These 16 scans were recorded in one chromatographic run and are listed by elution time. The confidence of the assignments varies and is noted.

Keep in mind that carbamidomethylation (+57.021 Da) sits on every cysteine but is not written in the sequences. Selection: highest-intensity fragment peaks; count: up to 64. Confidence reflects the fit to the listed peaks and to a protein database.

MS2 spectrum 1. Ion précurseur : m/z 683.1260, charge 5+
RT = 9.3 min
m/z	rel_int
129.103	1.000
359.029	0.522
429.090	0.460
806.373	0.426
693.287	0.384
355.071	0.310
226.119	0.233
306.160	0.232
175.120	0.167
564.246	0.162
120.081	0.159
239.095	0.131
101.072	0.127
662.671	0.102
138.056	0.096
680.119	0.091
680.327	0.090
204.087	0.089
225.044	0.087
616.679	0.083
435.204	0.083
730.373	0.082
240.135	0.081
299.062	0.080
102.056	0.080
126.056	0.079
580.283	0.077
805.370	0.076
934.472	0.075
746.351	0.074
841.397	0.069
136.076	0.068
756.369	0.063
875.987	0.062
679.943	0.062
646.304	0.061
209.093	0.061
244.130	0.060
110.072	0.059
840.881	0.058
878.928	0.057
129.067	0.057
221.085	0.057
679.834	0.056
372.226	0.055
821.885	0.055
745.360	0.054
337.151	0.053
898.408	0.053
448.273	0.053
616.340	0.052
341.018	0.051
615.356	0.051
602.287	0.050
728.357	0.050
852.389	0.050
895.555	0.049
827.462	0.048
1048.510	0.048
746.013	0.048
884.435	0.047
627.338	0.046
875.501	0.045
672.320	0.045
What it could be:
1) KKDKDDKEDEKEKDAGNFDQNKLEEEMR [99%]
Peak assignments:
imm(Q): 101.072
imm(E): 102.056
imm(F): 120.081
AG internal: 129.067
b2++: 129.103
y1: 175.120
b6+++: 244.130
y2: 306.160
b3: 372.226
y3: 435.204
y4: 564.246
y9-NH3++: 580.283
b5: 615.356
y10++: 646.304
y5: 693.287
b6: 730.373
b19+++: 746.013
b19+++ isotope: 746.351
y13++: 805.370
y6: 806.373
y14++: 840.881
y15++: 898.408
y7: 934.472
y8: 1048.510

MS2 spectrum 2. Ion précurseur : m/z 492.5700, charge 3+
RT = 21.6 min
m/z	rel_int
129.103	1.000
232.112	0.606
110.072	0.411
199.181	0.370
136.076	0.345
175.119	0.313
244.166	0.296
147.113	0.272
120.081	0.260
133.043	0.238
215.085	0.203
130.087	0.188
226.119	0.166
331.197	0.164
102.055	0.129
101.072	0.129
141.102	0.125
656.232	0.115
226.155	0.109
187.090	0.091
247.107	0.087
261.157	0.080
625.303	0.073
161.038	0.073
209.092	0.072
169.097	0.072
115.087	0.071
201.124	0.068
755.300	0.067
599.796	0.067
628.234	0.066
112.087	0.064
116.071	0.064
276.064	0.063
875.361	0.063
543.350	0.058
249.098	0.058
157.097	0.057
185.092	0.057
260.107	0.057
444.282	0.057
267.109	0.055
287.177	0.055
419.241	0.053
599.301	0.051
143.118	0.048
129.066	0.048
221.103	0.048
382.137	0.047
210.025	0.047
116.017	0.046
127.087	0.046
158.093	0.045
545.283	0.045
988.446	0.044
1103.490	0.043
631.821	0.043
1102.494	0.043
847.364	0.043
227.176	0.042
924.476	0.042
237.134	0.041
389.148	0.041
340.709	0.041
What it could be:
1) CVQYDEHVISPK via the M+1 peak [70%]
2) CVQ(deam)YDEHVISPK [20%]
Peak assignments, assuming the first:
imm(Q): 101.072
imm(E): 102.055
imm(H): 110.072
y1-H2O: 129.103
y1-NH3: 130.087
a1: 133.043
imm(Y): 136.076
y1: 147.113
y3-H2O++: 157.097
y2-H2O: 226.155
a2: 232.112
y2: 244.166
b2: 260.107
y3: 331.197
y6++: 340.709
DEH internal: 382.137
y4: 444.282
y5: 543.350
y10-H2O++: 599.301
y10-NH3++: 599.796
y8: 924.476

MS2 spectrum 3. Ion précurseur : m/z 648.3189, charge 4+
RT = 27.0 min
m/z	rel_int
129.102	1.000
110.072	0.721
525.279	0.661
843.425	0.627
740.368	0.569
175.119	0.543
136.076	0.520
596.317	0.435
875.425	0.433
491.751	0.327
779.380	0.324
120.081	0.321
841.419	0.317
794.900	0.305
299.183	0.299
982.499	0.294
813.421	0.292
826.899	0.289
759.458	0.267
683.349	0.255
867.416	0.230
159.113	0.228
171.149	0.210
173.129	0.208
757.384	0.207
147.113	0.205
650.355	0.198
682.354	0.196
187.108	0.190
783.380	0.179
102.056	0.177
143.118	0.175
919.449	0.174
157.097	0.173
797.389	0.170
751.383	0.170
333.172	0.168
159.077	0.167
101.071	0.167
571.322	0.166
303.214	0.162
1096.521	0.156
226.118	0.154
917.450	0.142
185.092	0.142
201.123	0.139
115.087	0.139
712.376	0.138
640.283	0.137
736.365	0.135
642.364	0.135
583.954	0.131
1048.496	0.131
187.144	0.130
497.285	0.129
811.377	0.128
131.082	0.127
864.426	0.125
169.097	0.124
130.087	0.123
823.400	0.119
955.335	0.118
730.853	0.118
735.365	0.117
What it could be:
1) RAAPEASGTPSSDAVSRLEEEM(ox)RK [90%]
Peak assignments:
imm(E): 102.056
y1-H2O: 129.102
y1-NH3: 130.087
y1: 147.113
b3: 299.183
y2: 303.214
b7-H2O++: 333.172
a5: 497.285
b5: 525.279
y15+++: 583.954
b6: 596.317
y11-CH4SO++: 650.355
y11++: 682.354
b7: 683.349
a8: 712.376
b8: 740.368
y13-CH4SO++: 751.383
y13++: 783.380
y14-CH4SO++: 794.900
a9: 813.421
b9-H2O: 823.400
y14++: 826.899
b9: 841.419
y15-CH4SO++: 843.425
y15++: 875.425

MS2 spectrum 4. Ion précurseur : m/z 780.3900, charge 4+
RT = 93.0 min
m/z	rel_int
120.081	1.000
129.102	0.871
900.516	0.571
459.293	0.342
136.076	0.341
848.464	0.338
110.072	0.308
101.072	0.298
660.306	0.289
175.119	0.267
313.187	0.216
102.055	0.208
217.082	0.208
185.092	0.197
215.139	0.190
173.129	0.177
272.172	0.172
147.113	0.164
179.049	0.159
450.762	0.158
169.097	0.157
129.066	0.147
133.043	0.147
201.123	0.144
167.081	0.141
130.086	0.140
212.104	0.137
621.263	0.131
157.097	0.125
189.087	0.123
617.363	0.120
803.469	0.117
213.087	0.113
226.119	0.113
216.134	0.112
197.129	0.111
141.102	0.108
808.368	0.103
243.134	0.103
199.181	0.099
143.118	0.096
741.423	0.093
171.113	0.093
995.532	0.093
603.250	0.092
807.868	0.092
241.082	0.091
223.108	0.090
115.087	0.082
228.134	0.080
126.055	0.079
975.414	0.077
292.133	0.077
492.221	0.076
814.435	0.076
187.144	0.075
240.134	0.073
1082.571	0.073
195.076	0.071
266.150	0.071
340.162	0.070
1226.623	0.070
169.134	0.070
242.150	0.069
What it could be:
1) EGPAHEPKFQ(deam)YCVAVGAQTFPSVSAPSKK [35%]
2) EGPAHEPKFQYCVAVGAQTFPSVSAPSKK via the M+1 peak [30%]
3) EGPAHEPKFQYCVAVGAQ(deam)TFPSVSAPSKK [25%]
Peak assignments, assuming the first:
imm(Q): 101.072
a1: 102.055
imm(H): 110.072
imm(F): 120.081
y1-H2O: 129.102
y1-NH3: 130.086
imm(C(cam)): 133.043
imm(Y): 136.076
y1: 147.113
GPA internal: 226.119
AVG internal: 228.134
PSK internal: 313.187
y9++: 450.762
y4: 459.293
b5: 492.221
b6-H2O: 603.250
y6: 617.363
b6: 621.263
y8: 803.469
b14++: 808.368
y9: 900.516

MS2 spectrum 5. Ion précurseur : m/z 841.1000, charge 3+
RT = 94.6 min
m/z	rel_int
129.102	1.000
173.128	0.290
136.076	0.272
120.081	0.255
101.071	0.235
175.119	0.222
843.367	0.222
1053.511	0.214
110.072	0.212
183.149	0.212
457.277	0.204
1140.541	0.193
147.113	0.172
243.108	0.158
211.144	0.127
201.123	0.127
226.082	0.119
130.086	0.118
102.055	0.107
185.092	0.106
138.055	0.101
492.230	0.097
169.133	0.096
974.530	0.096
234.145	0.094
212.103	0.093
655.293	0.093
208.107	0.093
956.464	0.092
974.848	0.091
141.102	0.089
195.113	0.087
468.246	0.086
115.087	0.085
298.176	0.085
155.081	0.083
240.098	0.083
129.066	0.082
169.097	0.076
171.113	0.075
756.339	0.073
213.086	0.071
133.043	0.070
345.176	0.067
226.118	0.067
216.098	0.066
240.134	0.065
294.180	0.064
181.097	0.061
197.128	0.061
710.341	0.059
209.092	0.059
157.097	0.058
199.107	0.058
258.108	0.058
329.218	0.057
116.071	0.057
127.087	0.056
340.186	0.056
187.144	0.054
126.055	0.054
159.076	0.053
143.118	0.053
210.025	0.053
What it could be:
1) SLKQPLEQNQTISPLSTYEESK via the M+1 peak [90%]
Peak assignments:
imm(Q): 101.071
imm(E): 102.055
y1-H2O: 129.102
y1-NH3: 130.086
imm(Y): 136.076
y1: 147.113
a2: 173.128
b2: 201.123
y2: 234.145
ISP internal: 298.176
b3: 329.218
PLE internal: 340.186
y3-H2O: 345.176
b4: 457.277
QPLE internal: 468.246
y4: 492.230
y5: 655.293
PLEQNQ internal: 710.341
y6: 756.339
y7: 843.367
y8: 956.464
y9: 1053.511
y10: 1140.541

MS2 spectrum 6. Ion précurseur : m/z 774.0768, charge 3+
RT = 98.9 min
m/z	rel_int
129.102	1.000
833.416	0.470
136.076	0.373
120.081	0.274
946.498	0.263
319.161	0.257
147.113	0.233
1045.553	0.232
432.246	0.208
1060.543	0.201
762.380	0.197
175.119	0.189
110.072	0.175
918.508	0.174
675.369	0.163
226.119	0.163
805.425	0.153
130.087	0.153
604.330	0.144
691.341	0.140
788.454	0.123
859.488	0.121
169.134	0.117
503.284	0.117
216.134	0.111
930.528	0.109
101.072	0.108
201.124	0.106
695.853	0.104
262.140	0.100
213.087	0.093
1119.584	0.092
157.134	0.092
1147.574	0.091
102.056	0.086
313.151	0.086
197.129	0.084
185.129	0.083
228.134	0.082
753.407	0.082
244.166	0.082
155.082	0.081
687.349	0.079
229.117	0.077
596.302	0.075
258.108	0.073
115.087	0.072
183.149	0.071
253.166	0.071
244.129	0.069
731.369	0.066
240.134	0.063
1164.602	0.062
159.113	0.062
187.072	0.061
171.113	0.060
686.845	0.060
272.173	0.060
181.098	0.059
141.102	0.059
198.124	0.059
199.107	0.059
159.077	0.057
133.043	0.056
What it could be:
1) LREYEAALNSKDAALATALGDK [99%]
Peak assignments:
imm(E): 102.056
y1-H2O: 129.102
y1-NH3: 130.087
imm(Y): 136.076
y1: 147.113
AL-CO internal: 157.134
DA-CO internal: 159.077
LG internal: 171.113
AL internal: 185.129
DA internal: 187.072
SK-H2O internal: 198.124
SK internal: 216.134
LN internal: 228.134
y2-H2O: 244.129
b2-NH3: 253.166
DAA internal: 258.108
y2: 262.140
y3: 319.161
y4: 432.246
y5: 503.284
y6: 604.330
y7: 675.369
b12-H2O++: 686.845
b12-H2O++ isotope: 687.349
b5: 691.341
b12++: 695.853
b13++: 731.369
b6: 762.380
y8: 788.454
a7: 805.425
b7: 833.416
y9: 859.488
a8: 918.508
y10: 930.528
b8: 946.498
y11: 1045.553
b9: 1060.543
a10: 1119.584
b10: 1147.574

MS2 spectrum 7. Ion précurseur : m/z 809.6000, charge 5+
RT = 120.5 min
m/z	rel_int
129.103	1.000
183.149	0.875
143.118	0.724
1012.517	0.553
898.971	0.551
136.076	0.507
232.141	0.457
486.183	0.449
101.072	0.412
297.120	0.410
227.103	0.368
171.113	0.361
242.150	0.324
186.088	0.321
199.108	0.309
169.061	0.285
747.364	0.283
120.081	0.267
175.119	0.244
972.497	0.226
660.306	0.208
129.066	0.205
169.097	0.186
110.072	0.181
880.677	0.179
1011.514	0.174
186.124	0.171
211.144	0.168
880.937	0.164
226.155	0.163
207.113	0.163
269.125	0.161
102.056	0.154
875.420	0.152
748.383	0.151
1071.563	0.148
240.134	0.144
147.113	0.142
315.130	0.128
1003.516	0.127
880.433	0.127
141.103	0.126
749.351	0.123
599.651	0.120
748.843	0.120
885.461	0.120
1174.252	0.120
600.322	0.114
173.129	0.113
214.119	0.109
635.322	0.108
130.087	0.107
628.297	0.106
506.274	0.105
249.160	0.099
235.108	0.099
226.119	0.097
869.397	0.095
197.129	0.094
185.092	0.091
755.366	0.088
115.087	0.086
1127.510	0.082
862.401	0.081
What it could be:
1) EGQPIPESGDPKGTPKSDAEPEPGNLSEKVSHLESMLR via the M+1 peak [60%]
Peak assignments:
imm(Q): 101.072
a1: 102.056
imm(H): 110.072
b2-H2O: 169.061
y1: 175.119
PGN internal: 269.125
b3-H2O: 297.120
b3: 315.130
PESGD internal: 486.183
y4: 506.274
y16+++: 599.651
PKSDAE internal: 628.297
y5: 635.322
y7: 885.461
y16++: 898.971
y8: 972.497
y9: 1071.563

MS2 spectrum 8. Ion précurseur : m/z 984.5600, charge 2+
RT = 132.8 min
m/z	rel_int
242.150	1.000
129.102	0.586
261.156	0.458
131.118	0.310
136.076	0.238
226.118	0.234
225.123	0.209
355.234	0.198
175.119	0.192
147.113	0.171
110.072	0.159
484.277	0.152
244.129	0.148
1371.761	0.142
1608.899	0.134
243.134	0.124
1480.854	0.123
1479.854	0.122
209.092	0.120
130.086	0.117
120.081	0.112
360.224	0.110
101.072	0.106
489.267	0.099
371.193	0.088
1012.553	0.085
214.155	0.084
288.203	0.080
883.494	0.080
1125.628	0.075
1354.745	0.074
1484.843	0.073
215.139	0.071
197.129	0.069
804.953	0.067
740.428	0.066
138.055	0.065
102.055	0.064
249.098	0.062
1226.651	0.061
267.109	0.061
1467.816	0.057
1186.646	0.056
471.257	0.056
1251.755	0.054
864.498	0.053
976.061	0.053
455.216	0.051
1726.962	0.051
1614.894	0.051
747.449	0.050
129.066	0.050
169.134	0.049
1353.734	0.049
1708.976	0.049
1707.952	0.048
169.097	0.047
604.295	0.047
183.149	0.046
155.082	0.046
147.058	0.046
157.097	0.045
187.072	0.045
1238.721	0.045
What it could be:
1) LQIEIGKLRAELDEVNK [99%]
Peak assignments:
imm(Q): 101.072
imm(E): 102.055
y1-H2O: 129.102
y1-NH3: 130.086
y1: 147.113
a2: 214.155
IE-CO internal: 215.139
b2-NH3: 225.123
b2: 242.150
IE internal: 243.134
y2-NH3: 244.129
y2: 261.156
b3: 355.234
y3: 360.224
QIE internal: 371.193
y4-H2O: 471.257
b4: 484.277
y4: 489.267
y5: 604.295
b13++: 740.428
b14++: 804.953
y10: 1186.646
y12: 1371.761
y13-NH3: 1467.816
b13: 1479.854
b13 isotope: 1480.854
y13: 1484.843
b14: 1608.899
b15: 1707.952
y15: 1726.962

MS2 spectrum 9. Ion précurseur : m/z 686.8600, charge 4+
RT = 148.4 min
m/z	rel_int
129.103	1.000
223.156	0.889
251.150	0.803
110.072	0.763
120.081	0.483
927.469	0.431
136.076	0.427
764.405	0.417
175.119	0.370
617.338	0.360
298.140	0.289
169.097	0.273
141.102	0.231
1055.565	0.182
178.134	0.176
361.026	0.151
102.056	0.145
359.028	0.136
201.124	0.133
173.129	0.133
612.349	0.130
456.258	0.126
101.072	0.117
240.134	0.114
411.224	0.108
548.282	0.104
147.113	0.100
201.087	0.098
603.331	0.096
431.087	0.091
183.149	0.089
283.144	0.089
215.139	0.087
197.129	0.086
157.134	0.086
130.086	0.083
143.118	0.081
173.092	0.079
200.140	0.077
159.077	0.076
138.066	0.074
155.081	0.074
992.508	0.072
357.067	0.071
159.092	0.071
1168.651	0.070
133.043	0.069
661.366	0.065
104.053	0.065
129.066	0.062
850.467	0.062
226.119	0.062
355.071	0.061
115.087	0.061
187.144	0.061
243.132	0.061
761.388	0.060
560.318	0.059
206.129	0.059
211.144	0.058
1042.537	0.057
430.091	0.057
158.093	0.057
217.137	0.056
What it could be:
1) HLPAELTAEEKEDLLKYFGAQSVR [90%]
Peak assignments:
imm(Q): 101.072
imm(E): 102.056
imm(H): 110.072
imm(F): 120.081
GA internal: 129.066
imm(Y): 136.076
PA-CO internal: 141.102
TA-H2O internal: 155.081
y1-NH3: 158.093
PA internal: 169.097
TA internal: 173.092
y1: 175.119
LP-CO internal: 183.149
LT-CO internal: 187.144
LT-H2O internal: 197.129
AE internal: 201.087
LP internal: 211.144
LT internal: 215.139
a2: 223.156
EL internal: 243.132
b2: 251.150
PAE internal: 298.140
LPAE internal: 411.224
b5: 548.282
y5: 560.318
y6: 617.338
b6: 661.366
y7: 764.405
y8: 927.469
y18++: 1042.537
y9: 1055.565
y10: 1168.651

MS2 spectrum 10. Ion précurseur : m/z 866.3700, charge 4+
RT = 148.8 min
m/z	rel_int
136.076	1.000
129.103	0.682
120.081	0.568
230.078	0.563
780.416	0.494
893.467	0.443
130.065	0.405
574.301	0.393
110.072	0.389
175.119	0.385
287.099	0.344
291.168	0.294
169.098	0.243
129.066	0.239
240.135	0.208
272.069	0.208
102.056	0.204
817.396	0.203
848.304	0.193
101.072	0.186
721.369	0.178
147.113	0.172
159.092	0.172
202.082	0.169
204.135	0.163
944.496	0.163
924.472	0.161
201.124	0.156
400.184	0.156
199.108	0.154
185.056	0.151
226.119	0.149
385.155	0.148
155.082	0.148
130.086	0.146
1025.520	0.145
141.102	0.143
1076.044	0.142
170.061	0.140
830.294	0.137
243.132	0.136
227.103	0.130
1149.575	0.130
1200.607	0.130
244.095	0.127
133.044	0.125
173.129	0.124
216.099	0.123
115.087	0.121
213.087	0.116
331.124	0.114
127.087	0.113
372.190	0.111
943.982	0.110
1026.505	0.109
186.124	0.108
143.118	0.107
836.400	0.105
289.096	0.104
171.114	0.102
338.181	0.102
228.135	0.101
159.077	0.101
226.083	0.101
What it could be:
1) QCLEDSDAGASNEYDSSPAAWNKEDFPWSGK via the M+1 peak [85%]
Peak assignments:
a1: 101.072
imm(E): 102.056
imm(F): 120.081
y1-H2O: 129.103
y1-NH3: 130.086
imm(C(cam)): 133.044
imm(Y): 136.076
y1: 147.113
imm(W): 159.092
y2-H2O: 186.124
y2: 204.135
GAS internal: 216.099
PAA internal: 240.135
DAG internal: 244.095
b2-NH3: 272.069
b2: 289.096
y3: 291.168
SNE internal: 331.124
NKE internal: 372.190
b3-NH3: 385.155
y5: 574.301
y6: 721.369
b7-H2O: 830.294
y7: 836.400
b7: 848.304

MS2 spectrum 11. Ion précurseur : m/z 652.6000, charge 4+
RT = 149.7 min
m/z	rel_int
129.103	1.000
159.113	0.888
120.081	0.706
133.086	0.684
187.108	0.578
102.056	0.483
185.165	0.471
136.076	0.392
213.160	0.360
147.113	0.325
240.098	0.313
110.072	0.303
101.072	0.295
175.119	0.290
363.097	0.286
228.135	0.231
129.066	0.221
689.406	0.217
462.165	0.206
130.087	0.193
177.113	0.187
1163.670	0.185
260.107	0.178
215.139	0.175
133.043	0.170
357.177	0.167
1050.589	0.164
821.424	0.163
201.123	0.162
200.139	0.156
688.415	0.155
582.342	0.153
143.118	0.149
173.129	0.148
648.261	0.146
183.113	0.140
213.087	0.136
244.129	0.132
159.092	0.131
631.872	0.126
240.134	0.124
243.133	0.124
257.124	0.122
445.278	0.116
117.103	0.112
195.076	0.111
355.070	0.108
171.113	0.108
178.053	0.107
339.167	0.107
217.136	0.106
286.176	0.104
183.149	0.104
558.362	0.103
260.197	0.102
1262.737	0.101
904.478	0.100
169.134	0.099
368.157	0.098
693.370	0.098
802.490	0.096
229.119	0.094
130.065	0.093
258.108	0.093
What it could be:
1) SVVCSDVEQQVIVIEEEKKFLK via the M+1 peak [90%]
Peak assignments:
imm(Q): 101.072
imm(E): 102.056
imm(F): 120.081
y1-H2O: 129.103
y1-NH3: 130.087
imm(C(cam)): 133.043
y1: 147.113
a2: 159.113
b2: 187.108
y2: 260.197
b3: 286.176
VEQ-H2O internal: 339.167
VEQ internal: 357.177
CSD internal: 363.097
VCSD internal: 462.165
y9++: 582.342
y10++: 631.872
b6: 648.261
y11++: 688.415
y8: 1050.589
y9: 1163.670
y10: 1262.737

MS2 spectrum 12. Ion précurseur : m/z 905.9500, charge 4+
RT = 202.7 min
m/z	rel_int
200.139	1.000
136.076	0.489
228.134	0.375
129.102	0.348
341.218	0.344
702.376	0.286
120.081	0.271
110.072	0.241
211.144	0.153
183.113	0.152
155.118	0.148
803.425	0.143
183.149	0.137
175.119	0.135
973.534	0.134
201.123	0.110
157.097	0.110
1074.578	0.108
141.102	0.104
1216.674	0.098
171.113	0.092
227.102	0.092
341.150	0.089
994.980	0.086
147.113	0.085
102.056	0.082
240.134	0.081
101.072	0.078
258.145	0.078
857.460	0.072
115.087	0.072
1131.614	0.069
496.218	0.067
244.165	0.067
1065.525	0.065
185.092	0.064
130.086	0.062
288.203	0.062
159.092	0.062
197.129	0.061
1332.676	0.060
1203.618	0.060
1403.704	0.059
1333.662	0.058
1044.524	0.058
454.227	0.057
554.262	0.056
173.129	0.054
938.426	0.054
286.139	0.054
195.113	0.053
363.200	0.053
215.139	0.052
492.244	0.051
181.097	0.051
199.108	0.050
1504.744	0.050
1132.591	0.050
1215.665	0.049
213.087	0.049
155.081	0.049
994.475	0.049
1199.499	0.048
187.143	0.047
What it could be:
1) NIISPPWDFREFEVEKQ(deam)TAEETGLTPLETSR [70%]
2) NIISPPWDFREFEVEKQTAEETGLTPLETSR via the M+1 peak [20%]
Peak assignments, assuming the first:
imm(E): 102.056
imm(F): 120.081
SP-CO internal: 157.097
imm(W): 159.092
GL internal: 171.113
IS-CO internal: 173.129
y1: 175.119
TP-H2O internal: 181.097
IS-H2O internal: 183.113
PL-CO internal: 183.149
SP internal: 185.092
LT-CO internal: 187.143
PP internal: 195.113
LT-H2O internal: 197.129
TP internal: 199.108
a2: 200.139
IS internal: 201.123
PL internal: 211.144
LT internal: 215.139
b2: 228.134
EK-H2O internal: 240.134
EK internal: 258.145
b3: 341.218
y3: 363.200
y4: 492.244
PPWD internal: 496.218
y6: 702.376
y7: 803.425
y9: 973.534
y10: 1074.578
y11: 1203.618
y12: 1332.676
y13: 1403.704
y14: 1504.744

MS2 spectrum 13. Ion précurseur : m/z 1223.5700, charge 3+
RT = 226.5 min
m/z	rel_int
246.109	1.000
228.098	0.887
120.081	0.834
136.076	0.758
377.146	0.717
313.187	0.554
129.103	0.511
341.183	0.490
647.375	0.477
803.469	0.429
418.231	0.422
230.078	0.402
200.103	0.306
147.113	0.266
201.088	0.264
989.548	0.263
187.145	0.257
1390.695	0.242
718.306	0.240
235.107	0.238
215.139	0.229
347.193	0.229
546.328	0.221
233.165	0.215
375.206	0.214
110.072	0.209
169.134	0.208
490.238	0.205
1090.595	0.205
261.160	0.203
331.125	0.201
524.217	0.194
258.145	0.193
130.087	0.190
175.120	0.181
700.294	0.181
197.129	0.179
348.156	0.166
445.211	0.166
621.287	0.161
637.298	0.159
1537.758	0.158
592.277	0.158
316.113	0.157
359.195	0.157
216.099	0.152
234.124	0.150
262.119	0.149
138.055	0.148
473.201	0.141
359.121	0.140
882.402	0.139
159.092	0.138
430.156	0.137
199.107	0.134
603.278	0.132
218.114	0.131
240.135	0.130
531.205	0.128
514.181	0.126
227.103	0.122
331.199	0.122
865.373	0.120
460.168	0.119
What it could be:
1) SGTIFDNFLITN(deam)DEAYAEEFGNETWGVTKAAEK [75%]
2) SGTIFDNFLITNDEAYAEEFGNETWGVTKAAEK via the M+1 peak [10%]
Peak assignments, assuming the first:
imm(F): 120.081
y1-H2O: 129.103
y1-NH3: 130.087
imm(Y): 136.076
y1: 147.113
imm(W): 159.092
TI-CO internal: 187.145
TI-H2O internal: 197.129
EA internal: 201.088
TI internal: 215.139
a3: 218.114
b3-H2O: 228.098
DN internal: 230.078
IF-CO internal: 233.165
NF-CO internal: 234.124
AY internal: 235.107
b3: 246.109
y2-H2O: 258.145
IF internal: 261.160
NF internal: 262.119
DEA internal: 316.113
a4: 331.199
b4-H2O: 341.183
y3: 347.193
b4: 359.195
NFL internal: 375.206
FDN internal: 377.146
y4: 418.231
FDNF internal: 524.217
y5: 546.328
b6-H2O: 603.278
b6: 621.287
y6: 647.375
b7-NH3: 718.306
y8: 803.469
b8-NH3: 865.373
b8: 882.402
y9: 989.548
y10: 1090.595
y13: 1390.695
y14: 1537.758

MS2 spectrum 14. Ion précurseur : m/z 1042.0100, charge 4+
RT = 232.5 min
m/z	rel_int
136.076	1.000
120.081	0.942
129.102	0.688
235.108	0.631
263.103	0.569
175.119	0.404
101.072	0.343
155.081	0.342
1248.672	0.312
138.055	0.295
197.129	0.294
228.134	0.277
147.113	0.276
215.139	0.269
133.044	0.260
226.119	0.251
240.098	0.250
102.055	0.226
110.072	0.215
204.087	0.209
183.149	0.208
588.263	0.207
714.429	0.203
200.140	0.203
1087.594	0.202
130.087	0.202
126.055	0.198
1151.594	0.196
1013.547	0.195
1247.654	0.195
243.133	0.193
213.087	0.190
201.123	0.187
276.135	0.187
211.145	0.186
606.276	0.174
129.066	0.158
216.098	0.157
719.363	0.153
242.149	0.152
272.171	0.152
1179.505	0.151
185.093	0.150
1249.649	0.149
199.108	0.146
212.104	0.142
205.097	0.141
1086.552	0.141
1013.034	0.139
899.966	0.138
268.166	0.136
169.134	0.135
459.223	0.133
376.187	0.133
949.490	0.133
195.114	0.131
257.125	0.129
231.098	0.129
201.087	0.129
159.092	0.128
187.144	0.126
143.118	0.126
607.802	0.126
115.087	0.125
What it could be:
1) DFITEICKDDQEQQLEFGAVYTATITEIRDTGVMVK via the M+1 peak [60%]
Peak assignments:
imm(Q): 101.072
imm(E): 102.055
imm(F): 120.081
y1-H2O: 129.102
y1-NH3: 130.087
imm(C(cam)): 133.044
imm(Y): 136.076
y1: 147.113
GAV internal: 228.134
a2: 235.108
b2: 263.103
FGA internal: 276.135
b3: 376.187
b4-H2O: 459.223
b5-H2O: 588.263
b5: 606.276
b6: 719.363
y19++: 1013.034
y11: 1248.672

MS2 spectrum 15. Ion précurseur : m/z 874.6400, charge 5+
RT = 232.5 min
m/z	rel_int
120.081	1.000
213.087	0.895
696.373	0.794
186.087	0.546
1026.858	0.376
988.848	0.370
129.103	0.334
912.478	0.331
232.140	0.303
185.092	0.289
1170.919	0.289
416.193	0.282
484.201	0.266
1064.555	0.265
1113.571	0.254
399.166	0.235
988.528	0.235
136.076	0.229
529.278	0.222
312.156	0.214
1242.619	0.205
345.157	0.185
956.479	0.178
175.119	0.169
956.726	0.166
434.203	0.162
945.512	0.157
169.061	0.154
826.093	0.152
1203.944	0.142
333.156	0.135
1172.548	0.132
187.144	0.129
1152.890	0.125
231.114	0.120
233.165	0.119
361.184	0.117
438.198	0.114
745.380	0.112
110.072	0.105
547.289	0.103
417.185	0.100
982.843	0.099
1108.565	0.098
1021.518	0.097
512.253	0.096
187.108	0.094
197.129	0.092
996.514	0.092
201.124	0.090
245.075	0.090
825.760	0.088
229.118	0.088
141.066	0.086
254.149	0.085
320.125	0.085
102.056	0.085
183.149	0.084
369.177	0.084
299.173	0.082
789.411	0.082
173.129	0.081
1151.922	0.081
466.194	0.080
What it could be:
1) ANFTLPDVGDFLDEVLFIELQREEADKLVRQYNEEGR via the M+1 peak [60%]
2) ANFTLPDVGDFLDEVLFIELQ(deam)REEADKLVRQYNEEGR [25%]
Peak assignments, assuming the first:
imm(E): 102.056
imm(F): 120.081
imm(Y): 136.076
b2-NH3: 169.061
y1: 175.119
PD-CO internal: 185.092
b2: 186.087
LD-CO internal: 201.124
PD internal: 213.087
LD internal: 229.118
y2: 232.140
DE internal: 245.075
PDV internal: 312.156
GDF internal: 320.125
b3: 333.156
y3: 361.184
PDVG internal: 369.177
b4-H2O: 416.193
b4-NH3: 417.185
b4: 434.203
b5-H2O: 529.278
b5: 547.289
y11++: 696.373
y12-NH3++: 745.380
y13++: 789.411
y20+++: 825.760
y20+++ isotope: 826.093
y22+++: 912.478
y23+++: 945.512
y24+++: 988.528
y16++: 996.514
y25+++: 1026.858
y26+++: 1064.555
y18-NH3++: 1108.565
y27+++: 1113.571
y28+++: 1151.922
y29+++: 1170.919
y30+++: 1203.944

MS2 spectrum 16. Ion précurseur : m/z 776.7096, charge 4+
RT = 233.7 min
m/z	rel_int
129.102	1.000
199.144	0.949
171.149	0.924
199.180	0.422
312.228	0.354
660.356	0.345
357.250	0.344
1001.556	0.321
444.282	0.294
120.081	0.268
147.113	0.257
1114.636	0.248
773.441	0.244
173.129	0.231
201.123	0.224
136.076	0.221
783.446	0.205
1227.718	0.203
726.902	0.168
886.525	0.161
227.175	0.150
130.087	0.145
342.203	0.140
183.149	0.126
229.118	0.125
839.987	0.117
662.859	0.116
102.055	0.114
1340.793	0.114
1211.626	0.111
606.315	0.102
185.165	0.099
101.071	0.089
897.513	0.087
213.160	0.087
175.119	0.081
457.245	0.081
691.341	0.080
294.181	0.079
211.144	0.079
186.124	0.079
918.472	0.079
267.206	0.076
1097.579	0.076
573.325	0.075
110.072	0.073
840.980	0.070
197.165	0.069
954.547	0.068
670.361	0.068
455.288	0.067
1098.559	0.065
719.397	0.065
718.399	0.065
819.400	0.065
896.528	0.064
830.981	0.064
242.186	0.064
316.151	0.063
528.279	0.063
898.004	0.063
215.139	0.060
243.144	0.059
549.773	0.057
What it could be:
1) VVLIGGKPDRVVECIKIILDLISESPIK [90%]
Peak assignments:
imm(E): 102.055
y1-H2O: 129.102
y1-NH3: 130.087
y1: 147.113
a2: 171.149
IS-CO internal: 173.129
PI-CO internal: 183.149
VL-CO internal: 185.165
GK internal: 186.124
b2: 199.144
LI-CO internal: 199.180
IS internal: 201.123
PI internal: 211.144
VL internal: 213.160
LI internal: 227.175
VE internal: 229.118
y2-H2O: 242.186
GGK internal: 243.144
b3: 312.228
ILD internal: 342.203
y3: 357.250
y4: 444.282
IILD internal: 455.288
y5: 573.325
y6: 660.356
y7: 773.441
y8: 886.525
y9: 1001.556
y10: 1114.636
y11: 1227.718
y12: 1340.793

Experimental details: Sample: Homo sapiens. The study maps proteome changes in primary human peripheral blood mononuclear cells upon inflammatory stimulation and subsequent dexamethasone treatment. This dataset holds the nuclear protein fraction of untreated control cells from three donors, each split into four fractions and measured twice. The sample: material: peripheral blood mononuclear cells; treatment: untreated control; extract: nuclear proteins; method: Q Exactive LC-MS/MS. Proteolysis was carried out with trypsin. MS2 fragmentation method: HCD.